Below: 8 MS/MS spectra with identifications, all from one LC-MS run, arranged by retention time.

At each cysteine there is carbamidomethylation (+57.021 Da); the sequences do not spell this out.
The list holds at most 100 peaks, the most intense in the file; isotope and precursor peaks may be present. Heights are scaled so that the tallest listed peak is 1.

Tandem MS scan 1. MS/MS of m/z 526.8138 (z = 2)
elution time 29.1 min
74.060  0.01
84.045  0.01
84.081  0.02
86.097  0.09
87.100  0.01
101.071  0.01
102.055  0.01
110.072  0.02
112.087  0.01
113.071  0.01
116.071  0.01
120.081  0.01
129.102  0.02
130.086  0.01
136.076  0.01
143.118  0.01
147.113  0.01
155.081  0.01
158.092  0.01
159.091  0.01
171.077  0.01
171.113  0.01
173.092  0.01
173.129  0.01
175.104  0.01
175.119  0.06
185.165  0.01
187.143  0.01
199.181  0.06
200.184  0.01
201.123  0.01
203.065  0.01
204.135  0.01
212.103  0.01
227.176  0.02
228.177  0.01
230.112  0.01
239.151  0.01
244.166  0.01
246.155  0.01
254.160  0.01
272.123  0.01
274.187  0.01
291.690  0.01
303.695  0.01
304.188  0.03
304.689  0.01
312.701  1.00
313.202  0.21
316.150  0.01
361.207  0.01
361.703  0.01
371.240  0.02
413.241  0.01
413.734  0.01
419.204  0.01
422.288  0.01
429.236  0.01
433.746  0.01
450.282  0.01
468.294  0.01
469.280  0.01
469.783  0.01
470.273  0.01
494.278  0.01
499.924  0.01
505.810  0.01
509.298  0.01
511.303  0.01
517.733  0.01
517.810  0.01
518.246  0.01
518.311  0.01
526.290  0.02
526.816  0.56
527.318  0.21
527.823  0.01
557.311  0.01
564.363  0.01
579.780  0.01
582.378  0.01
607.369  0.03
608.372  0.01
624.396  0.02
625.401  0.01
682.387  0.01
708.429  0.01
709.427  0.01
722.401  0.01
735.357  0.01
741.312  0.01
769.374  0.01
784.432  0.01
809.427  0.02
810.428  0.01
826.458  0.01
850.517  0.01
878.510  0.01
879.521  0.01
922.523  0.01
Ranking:
#1 LLSDPRPVR	confident, 98%
Fragment annotation:
* 175.119 = y_1
* 274.187 = y_2
* 371.240 = y_3
* 624.396 = y_5
* 312.701 = y_5 2+
* 826.458 = y_7
* 413.734 = y_7 2+
* 470.273 = y_8 2+
* 227.176 = b_2
* 429.236 = b_4
* 682.387 = b_6
* 878.510 = b_8
* 158.092 = y_1-NH3
* 607.369 = y_5-NH3
* 304.188 = y_5-NH3 2+
* 722.401 = y_6-NH3
* 361.207 = y_6-H2O 2+
* 361.703 = y_6-NH3 2+
* 809.427 = y_7-NH3
* 199.181 = a_2
* 850.517 = a_8
* 517.810 = prec-H2O 2+
* 526.816 = prec 2+
* 173.129 = internal-LS-CO
* 201.123 = internal-LS
* 203.065 = internal-SD
* 254.160 = internal-PR
* 316.150 = internal-LSD
* 450.282 = internal-PRPV
* 86.097 = immonium L/I
* 112.087 = immonium R-NH3
* 87.100 = immonium L/I isotope
* 200.184 = a_2 isotope
* 228.177 = b_2 isotope
* 304.689 = y_5-NH3 2+ isotope
* 313.202 = y_5 2+ isotope
* 518.311 = prec-H2O 2+ isotope
* 527.318 = prec 2+ isotope
* 527.823 = prec 2+ 2nd isotope
* 608.372 = y_5-NH3 isotope
* 625.401 = y_5 isotope
* 810.428 = y_7-NH3 isotope
* 879.521 = b_8 isotope

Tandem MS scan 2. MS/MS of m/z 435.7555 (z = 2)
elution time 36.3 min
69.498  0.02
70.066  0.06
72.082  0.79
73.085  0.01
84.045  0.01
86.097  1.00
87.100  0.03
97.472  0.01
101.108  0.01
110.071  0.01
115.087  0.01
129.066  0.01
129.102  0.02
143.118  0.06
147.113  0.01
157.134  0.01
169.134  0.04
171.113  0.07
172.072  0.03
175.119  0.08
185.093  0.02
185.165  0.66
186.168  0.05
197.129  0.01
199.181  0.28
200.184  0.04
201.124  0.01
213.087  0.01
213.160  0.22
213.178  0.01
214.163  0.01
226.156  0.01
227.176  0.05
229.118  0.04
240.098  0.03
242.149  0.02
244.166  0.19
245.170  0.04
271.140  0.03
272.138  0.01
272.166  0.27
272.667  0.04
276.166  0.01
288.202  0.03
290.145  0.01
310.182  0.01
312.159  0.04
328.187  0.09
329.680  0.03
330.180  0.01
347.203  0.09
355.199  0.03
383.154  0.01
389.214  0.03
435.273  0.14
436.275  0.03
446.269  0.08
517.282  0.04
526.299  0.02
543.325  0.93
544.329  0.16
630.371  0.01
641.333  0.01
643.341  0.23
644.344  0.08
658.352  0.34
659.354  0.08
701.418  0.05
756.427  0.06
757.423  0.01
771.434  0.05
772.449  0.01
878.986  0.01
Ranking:
#1 VLDPVATR	confident, 99%
Fragment annotation:
* 175.119 = y_1
* 276.166 = y_2
* 347.203 = y_3
* 446.269 = y_4
* 543.325 = y_5
* 272.166 = y_5 2+
* 658.352 = y_6
* 329.680 = y_6 2+
* 771.434 = y_7
* 213.160 = b_2
* 328.187 = b_3
* 526.299 = y_5-NH3
* 185.165 = a_2
* 143.118 = internal-VA-CO
* 169.134 = internal-PV-CO
* 171.113 = internal-VA
* 185.093 = internal-DP-CO
* 197.129 = internal-PV
* 201.124 = internal-LD-CO
* 213.087 = internal-DP
* 229.118 = internal-LD
* 70.066 = immonium P
* 72.082 = immonium V
* 86.097 = immonium L/I
* 73.085 = immonium V isotope
* 87.100 = immonium L/I isotope
* 186.168 = a_2 isotope
* 214.163 = b_2 isotope
* 272.667 = y_5 2+ isotope
* 330.180 = y_6 2+ isotope
* 544.329 = y_5 isotope
* 659.354 = y_6 isotope

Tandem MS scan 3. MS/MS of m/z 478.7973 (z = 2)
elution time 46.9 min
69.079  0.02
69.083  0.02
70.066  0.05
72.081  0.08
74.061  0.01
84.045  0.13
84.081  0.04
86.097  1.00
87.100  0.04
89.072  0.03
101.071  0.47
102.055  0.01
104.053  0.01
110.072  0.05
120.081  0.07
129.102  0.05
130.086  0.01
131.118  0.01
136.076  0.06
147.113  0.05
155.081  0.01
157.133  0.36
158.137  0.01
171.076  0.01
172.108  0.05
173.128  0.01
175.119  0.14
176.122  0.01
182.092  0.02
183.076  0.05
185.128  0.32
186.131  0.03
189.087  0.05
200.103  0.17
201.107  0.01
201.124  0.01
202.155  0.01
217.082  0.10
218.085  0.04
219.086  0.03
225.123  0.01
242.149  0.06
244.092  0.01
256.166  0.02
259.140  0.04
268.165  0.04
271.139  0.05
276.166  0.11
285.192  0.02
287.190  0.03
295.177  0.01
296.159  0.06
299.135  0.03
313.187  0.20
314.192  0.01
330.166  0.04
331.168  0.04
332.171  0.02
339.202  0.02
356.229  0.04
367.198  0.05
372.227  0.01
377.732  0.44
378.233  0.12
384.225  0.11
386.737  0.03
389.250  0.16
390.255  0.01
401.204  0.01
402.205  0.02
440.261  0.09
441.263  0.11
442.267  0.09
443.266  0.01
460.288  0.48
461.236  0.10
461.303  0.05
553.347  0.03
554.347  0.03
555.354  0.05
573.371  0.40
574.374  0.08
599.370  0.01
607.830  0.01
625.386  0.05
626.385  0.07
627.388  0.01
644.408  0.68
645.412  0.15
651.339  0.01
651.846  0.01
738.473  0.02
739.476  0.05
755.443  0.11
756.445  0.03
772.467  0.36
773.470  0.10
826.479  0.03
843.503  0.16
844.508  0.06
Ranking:
#1 LAQAIALTR	confident, 99%
Fragment annotation:
* 175.119 = y_1
* 276.166 = y_2
* 389.250 = y_3
* 460.288 = y_4
* 573.371 = y_5
* 287.190 = y_5 2+
* 644.408 = y_6
* 772.467 = y_7
* 386.737 = y_7 2+
* 843.503 = y_8
* 185.128 = b_2
* 313.187 = b_3
* 384.225 = b_4
* 259.140 = y_2-NH3
* 372.227 = y_3-NH3
* 755.443 = y_7-NH3
* 377.732 = y_7-H2O 2+
* 826.479 = y_8-NH3
* 295.177 = b_3-H2O
* 296.159 = b_3-NH3
* 367.198 = b_4-NH3
* 157.133 = a_2
* 285.192 = a_3
* 356.229 = a_4
* 172.108 = internal-AQ-CO
* 200.103 = internal-AQ
* 256.166 = internal-AIA
* 271.139 = internal-AQA
* 74.061 = immonium T
* 84.045 = immonium Q-NH3
* 86.097 = immonium L/I
* 101.071 = immonium Q
* 87.100 = immonium L/I isotope
* 158.137 = a_2 isotope
* 176.122 = y_1 isotope
* 186.131 = b_2 isotope
* 201.107 = internal-AQ isotope
* 314.192 = b_3 isotope
* 378.233 = y_7-H2O 2+ isotope
* 390.255 = y_3 isotope
* 574.374 = y_5 isotope
* 645.412 = y_6 isotope
* 756.445 = y_7-NH3 isotope
* 773.470 = y_7 isotope
* 844.508 = y_8 isotope
Likely interfering peptide: SELALPPAR [z=2] - b_2 217.082, b_3 330.166, b_4 401.204, y_4 440.261, y_5 553.347

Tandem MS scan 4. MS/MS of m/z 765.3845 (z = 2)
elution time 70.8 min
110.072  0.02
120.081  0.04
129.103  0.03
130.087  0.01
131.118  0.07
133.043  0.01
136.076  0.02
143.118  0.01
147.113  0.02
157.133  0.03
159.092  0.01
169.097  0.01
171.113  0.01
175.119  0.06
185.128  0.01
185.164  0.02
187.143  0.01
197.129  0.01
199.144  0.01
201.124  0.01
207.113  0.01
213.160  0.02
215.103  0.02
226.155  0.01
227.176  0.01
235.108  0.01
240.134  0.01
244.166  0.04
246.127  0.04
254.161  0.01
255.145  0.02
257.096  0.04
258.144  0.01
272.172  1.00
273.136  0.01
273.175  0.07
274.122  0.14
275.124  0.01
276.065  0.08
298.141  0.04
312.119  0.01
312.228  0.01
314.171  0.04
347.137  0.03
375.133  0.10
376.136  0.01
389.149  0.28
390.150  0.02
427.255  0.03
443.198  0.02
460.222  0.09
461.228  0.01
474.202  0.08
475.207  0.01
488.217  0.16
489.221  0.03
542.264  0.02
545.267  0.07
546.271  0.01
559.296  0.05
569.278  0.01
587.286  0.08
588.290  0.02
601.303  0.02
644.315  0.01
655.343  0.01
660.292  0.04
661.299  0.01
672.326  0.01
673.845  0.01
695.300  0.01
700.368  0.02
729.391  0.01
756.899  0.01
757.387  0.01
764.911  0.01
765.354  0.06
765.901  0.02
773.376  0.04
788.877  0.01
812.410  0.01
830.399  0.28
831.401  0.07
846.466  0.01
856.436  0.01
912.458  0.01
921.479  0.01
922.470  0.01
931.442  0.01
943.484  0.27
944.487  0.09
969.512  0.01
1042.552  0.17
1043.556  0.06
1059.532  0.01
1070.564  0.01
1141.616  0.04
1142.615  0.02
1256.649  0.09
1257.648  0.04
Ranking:
#1 LCDVVIGLDTGDPR	confident, 99%
Fragment annotation:
* 175.119 = y_1
* 272.172 = y_2
* 545.267 = y_5
* 660.292 = y_6
* 773.376 = y_7
* 830.399 = y_8
* 943.484 = y_9
* 1042.552 = y_10
* 1141.616 = y_11
* 1256.649 = y_12
* 274.122 = b_2
* 389.149 = b_3
* 488.217 = b_4
* 587.286 = b_5
* 700.368 = b_6
* 757.387 = b_7
* 254.161 = y_2-H2O
* 255.145 = y_2-NH3
* 569.278 = b_5-H2O
* 246.127 = a_2
* 460.222 = a_4
* 729.391 = a_7
* 143.118 = internal-IG-CO
* 171.113 = internal-IG
* 185.164 = internal-VI-CO
* 199.144 = internal-VV
* 213.160 = internal-VI
* 215.103 = internal-DV
* 276.065 = internal-CD
* 312.228 = internal-VVI
* 314.171 = internal-DVV
* 375.133 = internal-CDV
* 427.255 = internal-DVVI
* 474.202 = internal-CDVV
* 133.043 = immonium C(cam)
* 273.175 = y_2 isotope
* 275.124 = b_2 isotope
* 376.136 = internal-CDV isotope
* 390.150 = b_3 isotope
* 461.228 = a_4 isotope
* 475.207 = internal-CDVV isotope
* 489.221 = b_4 isotope
* 546.271 = y_5 isotope
* 588.290 = b_5 isotope
* 661.299 = y_6 isotope
* 831.401 = y_8 isotope
* 944.487 = y_9 isotope
* 1043.556 = y_10 isotope
* 1142.615 = y_11 isotope
* 1257.648 = y_12 isotope

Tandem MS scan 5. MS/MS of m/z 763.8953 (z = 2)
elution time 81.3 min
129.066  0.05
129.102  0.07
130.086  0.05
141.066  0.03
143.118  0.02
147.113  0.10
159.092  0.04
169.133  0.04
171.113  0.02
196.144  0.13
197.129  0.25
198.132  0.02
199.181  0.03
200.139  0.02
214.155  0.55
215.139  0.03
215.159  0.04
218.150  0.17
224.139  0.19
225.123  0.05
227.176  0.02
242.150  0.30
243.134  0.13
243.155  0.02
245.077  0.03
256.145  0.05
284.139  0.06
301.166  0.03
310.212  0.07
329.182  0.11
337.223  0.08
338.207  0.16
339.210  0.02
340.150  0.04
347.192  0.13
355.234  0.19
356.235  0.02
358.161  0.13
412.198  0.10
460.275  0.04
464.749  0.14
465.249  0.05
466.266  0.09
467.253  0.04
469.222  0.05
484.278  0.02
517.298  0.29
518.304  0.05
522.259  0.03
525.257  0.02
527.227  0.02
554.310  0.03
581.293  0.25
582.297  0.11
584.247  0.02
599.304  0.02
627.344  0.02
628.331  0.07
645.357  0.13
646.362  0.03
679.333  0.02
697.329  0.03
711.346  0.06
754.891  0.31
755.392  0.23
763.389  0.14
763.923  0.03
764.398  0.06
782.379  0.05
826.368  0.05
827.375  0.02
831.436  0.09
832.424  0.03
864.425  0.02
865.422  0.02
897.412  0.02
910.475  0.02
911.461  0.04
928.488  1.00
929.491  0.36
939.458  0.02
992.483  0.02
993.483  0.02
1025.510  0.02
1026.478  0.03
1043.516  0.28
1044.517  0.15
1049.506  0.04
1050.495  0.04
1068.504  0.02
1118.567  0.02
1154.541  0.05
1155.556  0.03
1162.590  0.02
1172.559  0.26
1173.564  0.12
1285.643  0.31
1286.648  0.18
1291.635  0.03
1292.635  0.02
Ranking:
#1 QLLEDPWQGIEAK	confident, 99%
Fragment annotation:
* 147.113 = y_1
* 218.150 = y_2
* 347.192 = y_3
* 460.275 = y_4
* 517.298 = y_5
* 645.357 = y_6
* 831.436 = y_7
* 928.488 = y_8
* 464.749 = y_8 2+
* 1043.516 = y_9
* 522.259 = y_9 2+
* 1172.559 = y_10
* 1285.643 = y_11
* 242.150 = b_2
* 355.234 = b_3
* 484.278 = b_4
* 599.304 = b_5
* 129.102 = y_1-H2O
* 130.086 = y_1-NH3
* 200.139 = y_2-H2O
* 329.182 = y_3-H2O
* 627.344 = y_6-H2O
* 628.331 = y_6-NH3
* 910.475 = y_8-H2O
* 911.461 = y_8-NH3
* 1025.510 = y_9-H2O
* 1154.541 = y_10-H2O
* 224.139 = b_2-H2O
* 225.123 = b_2-NH3
* 337.223 = b_3-H2O
* 338.207 = b_3-NH3
* 466.266 = b_4-H2O
* 467.253 = b_4-NH3
* 581.293 = b_5-H2O
* 679.333 = b_6-NH3
* 864.425 = b_7-H2O
* 992.483 = b_8-H2O
* 1049.506 = b_9-H2O
* 1050.495 = b_9-NH3
* 1162.590 = b_10-H2O
* 1291.635 = b_11-H2O
* 214.155 = a_2
* 754.891 = prec-H2O 2+
* 143.118 = internal-GI-CO
* 171.113 = internal-GI
* 199.181 = internal-LL-CO
* 215.139 = internal-LE-CO
* 227.176 = internal-LL
* 243.134 = internal-LE
* 245.077 = internal-ED
* 256.145 = internal-PW-CO
* 284.139 = internal-PW
* 340.150 = internal-LED-H2O
* 358.161 = internal-LED
* 412.198 = internal-PWQ
* 469.222 = internal-PWQG
* 527.227 = internal-DPWQ
* 711.346 = internal-PWQGIE
* 159.092 = immonium W
* 215.159 = a_2 isotope
* 243.155 = b_2 isotope
* 339.210 = b_3-NH3 isotope
* 356.235 = b_3 isotope
* 465.249 = y_8 2+ isotope
* 518.304 = y_5 isotope
* 582.297 = b_5-H2O isotope
* 646.362 = y_6 isotope
* 755.392 = prec-H2O 2+ isotope
* 865.422 = b_7-H2O isotope
* 929.491 = y_8 isotope
* 993.483 = b_8-H2O isotope
* 1044.517 = y_9 isotope
* 1173.564 = y_10 isotope
* 1286.648 = y_11 isotope
* 1292.635 = b_11-H2O isotope

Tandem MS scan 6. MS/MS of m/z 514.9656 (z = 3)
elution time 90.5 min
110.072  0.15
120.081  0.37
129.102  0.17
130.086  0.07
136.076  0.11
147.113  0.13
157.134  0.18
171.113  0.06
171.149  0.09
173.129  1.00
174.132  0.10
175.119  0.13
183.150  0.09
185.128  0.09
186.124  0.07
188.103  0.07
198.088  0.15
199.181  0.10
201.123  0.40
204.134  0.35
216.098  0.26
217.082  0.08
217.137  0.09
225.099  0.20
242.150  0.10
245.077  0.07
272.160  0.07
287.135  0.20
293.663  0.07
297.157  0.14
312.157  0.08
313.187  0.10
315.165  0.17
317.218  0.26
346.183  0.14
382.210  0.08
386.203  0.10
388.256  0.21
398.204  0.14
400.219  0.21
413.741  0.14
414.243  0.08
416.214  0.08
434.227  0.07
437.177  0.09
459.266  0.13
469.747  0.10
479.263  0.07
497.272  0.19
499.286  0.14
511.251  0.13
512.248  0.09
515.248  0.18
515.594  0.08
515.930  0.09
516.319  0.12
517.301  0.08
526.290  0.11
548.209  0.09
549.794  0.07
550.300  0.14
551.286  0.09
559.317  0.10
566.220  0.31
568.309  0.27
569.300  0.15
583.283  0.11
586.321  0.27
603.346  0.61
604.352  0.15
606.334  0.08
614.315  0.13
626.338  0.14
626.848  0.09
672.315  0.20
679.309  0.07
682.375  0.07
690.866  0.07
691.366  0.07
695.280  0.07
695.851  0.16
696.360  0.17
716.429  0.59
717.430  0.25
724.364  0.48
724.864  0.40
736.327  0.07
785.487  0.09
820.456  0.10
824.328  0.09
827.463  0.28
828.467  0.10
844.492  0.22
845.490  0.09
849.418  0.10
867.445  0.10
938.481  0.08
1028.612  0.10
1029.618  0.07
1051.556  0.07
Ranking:
#1 SLNTVAIQLSQAIGK	confident, 99%
Fragment annotation:
* 147.113 = y_1
* 204.134 = y_2
* 317.218 = y_3
* 388.256 = y_4
* 603.346 = y_6
* 716.429 = y_7
* 844.492 = y_8
* 1028.612 = y_10
* 201.123 = b_2
* 315.165 = b_3
* 416.214 = b_4
* 586.321 = b_6
* 827.463 = b_8
* 129.102 = y_1-H2O
* 130.086 = y_1-NH3
* 186.124 = y_2-H2O
* 499.286 = y_5-NH3
* 293.663 = y_6-NH3 2+
* 413.741 = y_8-H2O 2+
* 297.157 = b_3-H2O
* 398.204 = b_4-H2O
* 497.272 = b_5-H2O
* 568.309 = b_6-H2O
* 682.375 = b_7-NH3
* 173.129 = a_2
* 157.134 = internal-AI-CO
* 171.113 = internal-VA
* 185.128 = internal-AI
* 188.103 = internal-NT-CO
* 198.088 = internal-NT-H2O
* 216.098 = internal-NT
* 242.150 = internal-IQ
* 272.160 = internal-TVA
* 287.135 = internal-SQA
* 313.187 = internal-AIQ
* 386.203 = internal-NTVA
* 400.219 = internal-LSQA
* 174.132 = a_2 isotope
* 414.243 = y_8-H2O 2+ isotope
* 604.352 = y_6 isotope
* 717.430 = y_7 isotope
* 828.467 = b_8 isotope
* 845.490 = y_8 isotope
* 1029.618 = y_10 isotope

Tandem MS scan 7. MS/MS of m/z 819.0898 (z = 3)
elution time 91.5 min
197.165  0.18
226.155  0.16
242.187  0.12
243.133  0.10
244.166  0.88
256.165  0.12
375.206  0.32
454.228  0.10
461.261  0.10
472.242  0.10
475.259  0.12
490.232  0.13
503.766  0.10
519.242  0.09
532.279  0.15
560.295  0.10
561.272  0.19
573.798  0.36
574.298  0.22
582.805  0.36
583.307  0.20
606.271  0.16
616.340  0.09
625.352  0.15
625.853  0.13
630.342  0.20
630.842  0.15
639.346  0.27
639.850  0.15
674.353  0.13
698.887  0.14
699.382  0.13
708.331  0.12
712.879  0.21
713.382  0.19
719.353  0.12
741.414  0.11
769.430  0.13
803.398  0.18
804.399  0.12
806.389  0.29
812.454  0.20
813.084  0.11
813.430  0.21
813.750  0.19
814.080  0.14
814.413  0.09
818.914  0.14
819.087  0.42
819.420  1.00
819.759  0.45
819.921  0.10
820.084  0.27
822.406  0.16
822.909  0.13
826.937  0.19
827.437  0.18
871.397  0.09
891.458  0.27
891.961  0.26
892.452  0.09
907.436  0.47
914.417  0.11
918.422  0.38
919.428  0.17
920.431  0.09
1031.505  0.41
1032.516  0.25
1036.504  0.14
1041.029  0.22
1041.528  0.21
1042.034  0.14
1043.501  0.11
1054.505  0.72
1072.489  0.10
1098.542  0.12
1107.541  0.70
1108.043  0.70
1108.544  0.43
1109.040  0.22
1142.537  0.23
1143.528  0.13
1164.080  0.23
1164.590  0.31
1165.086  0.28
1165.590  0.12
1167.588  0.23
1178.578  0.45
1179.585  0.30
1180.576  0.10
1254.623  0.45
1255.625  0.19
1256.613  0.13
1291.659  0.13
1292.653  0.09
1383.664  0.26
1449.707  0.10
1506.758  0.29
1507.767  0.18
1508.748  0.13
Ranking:
#1 KIGALEEAHGGTLFLDEIADMPK	confident, 99%
Fragment annotation:
* 244.166 = y_2
* 375.206 = y_3
* 490.232 = y_4
* 561.272 = y_5
* 674.353 = y_6
* 803.398 = y_7
* 918.422 = y_8
* 1031.505 = y_9
* 1178.578 = y_10
* 1291.659 = y_11
* 1506.758 = y_14
* 822.406 = y_15 2+
* 1043.501 = y_19 2+
* 1107.541 = y_21 2+
* 1164.080 = y_22 2+
* 242.187 = b_2
* 741.414 = b_7
* 812.454 = b_8
* 475.259 = b_9 2+
* 503.766 = b_10 2+
* 532.279 = b_11 2+
* 582.805 = b_12 2+
* 639.346 = b_13 2+
* 712.879 = b_14 2+
* 769.430 = b_15 2+
* 826.937 = b_16 2+
* 891.458 = b_17 2+
* 1041.029 = b_20 2+
* 226.155 = y_2-H2O
* 1098.542 = y_21-H2O 2+
* 573.798 = b_12-H2O 2+
* 630.342 = b_13-H2O 2+
* 813.084 = prec-H2O 3+
* 819.087 = prec 3+
* 243.133 = internal-LE
* 574.298 = b_12-H2O 2+ isotope
* 583.307 = b_12 2+ isotope
* 630.842 = b_13-H2O 2+ isotope
* 639.850 = b_13 2+ isotope
* 713.382 = b_14 2+ isotope
* 804.399 = y_7 isotope
* 819.420 = prec 3+ isotope
* 819.759 = prec 3+ 2nd isotope
* 822.909 = y_15 2+ isotope
* 827.437 = b_16 2+ isotope
* 891.961 = b_17 2+ isotope
* 919.428 = y_8 isotope
* 920.431 = y_8 2nd isotope
* 1032.516 = y_9 isotope
* 1041.528 = b_20 2+ isotope
* 1042.034 = b_20 2+ 2nd isotope
* 1108.043 = y_21 2+ isotope
* 1108.544 = y_21 2+ 2nd isotope
* 1109.040 = y_21 2+ 3rd isotope
* 1164.590 = y_22 2+ isotope
* 1165.086 = y_22 2+ 2nd isotope
* 1165.590 = y_22 2+ 3rd isotope
* 1179.585 = y_10 isotope
* 1292.653 = y_11 isotope
* 1507.767 = y_14 isotope

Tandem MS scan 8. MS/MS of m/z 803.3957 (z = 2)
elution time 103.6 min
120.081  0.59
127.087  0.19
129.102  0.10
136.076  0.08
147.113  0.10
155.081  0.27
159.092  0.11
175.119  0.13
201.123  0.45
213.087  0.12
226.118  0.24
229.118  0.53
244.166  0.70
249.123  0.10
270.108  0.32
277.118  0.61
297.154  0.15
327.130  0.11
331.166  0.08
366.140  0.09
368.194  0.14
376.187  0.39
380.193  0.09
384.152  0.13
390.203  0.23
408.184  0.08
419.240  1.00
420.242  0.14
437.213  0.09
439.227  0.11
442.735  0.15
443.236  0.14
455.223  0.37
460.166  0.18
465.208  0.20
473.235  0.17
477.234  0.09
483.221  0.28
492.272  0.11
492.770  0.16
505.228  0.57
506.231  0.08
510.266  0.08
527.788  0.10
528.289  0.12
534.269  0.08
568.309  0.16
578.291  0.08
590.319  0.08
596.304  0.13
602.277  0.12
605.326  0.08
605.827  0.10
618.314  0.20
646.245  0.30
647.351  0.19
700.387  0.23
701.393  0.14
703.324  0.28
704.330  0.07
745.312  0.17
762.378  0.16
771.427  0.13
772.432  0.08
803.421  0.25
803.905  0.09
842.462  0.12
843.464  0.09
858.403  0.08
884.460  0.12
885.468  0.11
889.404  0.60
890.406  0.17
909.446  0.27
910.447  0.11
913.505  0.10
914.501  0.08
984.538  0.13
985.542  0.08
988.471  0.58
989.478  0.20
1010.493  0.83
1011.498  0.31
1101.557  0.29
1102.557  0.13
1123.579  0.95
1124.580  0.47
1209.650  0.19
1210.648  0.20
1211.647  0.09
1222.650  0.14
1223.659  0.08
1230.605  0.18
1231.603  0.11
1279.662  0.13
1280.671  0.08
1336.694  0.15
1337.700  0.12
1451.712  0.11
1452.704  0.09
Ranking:
#1 GPDGGVITFDIDPFR	confident, 99%
Fragment annotation:
* 175.119 = y_1
* 419.240 = y_3
* 534.269 = y_4
* 647.351 = y_5
* 762.378 = y_6
* 909.446 = y_7
* 455.223 = y_7 2+
* 1010.493 = y_8
* 1123.579 = y_9
* 1222.650 = y_10
* 1279.662 = y_11
* 1336.694 = y_12
* 1451.712 = y_13
* 155.081 = b_2
* 270.108 = b_3
* 327.130 = b_4
* 384.152 = b_5
* 483.221 = b_6
* 596.304 = b_7
* 366.140 = b_5-H2O
* 465.208 = b_6-H2O
* 578.291 = b_7-H2O
* 127.087 = a_2
* 568.309 = a_7
* 477.234 = internal-ITFD
* 120.081 = immonium F
* 420.242 = y_3 isotope
* 910.447 = y_7 isotope
* 1011.498 = y_8 isotope
* 1124.580 = y_9 isotope
* 1223.659 = y_10 isotope
* 1280.671 = y_11 isotope
* 1337.700 = y_12 isotope
* 1452.704 = y_13 isotope
Likely interfering peptide: DLFEIVWTEGGDPK [z=2] - y_1 147.113, b_2 229.118, y_2 244.166, b_3 376.187, y_5 473.235, b_4 505.228, y_6 602.277, b_5 618.314, y_7 703.324, y_8 889.404, y_9 988.471, y_10 1101.557, y_11 1230.605

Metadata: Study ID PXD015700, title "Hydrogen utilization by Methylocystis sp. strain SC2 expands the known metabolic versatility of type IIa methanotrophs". Sample organism: Methylocystis hydrogenophila. The study tests whether the type IIa methanotroph Methylocystis sp. strain SC2 can use hydrogen together with methane to raise biomass and protein yield. Cultures were grown at different CH4/O2 ratios with or without added H2, and their proteomes were compared by label-free proteomics. Recorded for this sample: strain: SC2; material: cells. Digested with trypsin. These spectra were measured on Q Exactive.